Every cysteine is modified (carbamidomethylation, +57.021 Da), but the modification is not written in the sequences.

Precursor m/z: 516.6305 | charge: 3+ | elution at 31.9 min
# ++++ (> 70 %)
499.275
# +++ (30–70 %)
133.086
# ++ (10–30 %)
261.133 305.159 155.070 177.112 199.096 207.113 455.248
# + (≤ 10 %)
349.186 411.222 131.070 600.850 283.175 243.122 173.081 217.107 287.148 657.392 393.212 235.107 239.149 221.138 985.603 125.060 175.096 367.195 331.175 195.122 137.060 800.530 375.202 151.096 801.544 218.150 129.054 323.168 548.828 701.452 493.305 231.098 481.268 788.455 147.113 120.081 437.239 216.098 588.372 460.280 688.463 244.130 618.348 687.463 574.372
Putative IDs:
- SFLSQGQVLKLEAK, strong
Elemental formula: C70H118N18O21 | Mass error: -1.4 ppm | Matched intensity: 12% | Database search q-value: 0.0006 | Species: Homo sapiens
Ion assignments: immonium F (120.08) | y1 (147.11) | a2 (207.11) | y2 (218.15) | b2 (235.11) | y4 (460.28) | y9++ (493.31) | y5 (588.37) | y11++ (600.85) | y12++ (657.39) | y6 (701.45) | y7 (800.53) | y9 (985.60)

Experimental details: The sample under study is from Homo sapiens. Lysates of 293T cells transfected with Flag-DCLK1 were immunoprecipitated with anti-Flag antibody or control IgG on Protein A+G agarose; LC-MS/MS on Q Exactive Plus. Conditions of this sample: strain: HEK293T; material: cell lysate immunoprecipitate; genotype: Flag-DCLK1 overexpression; extract: co-immunoprecipitation. Protein digestion was performed with trypsin. Instrument: Q Exactive Plus (fragmentation by HCD).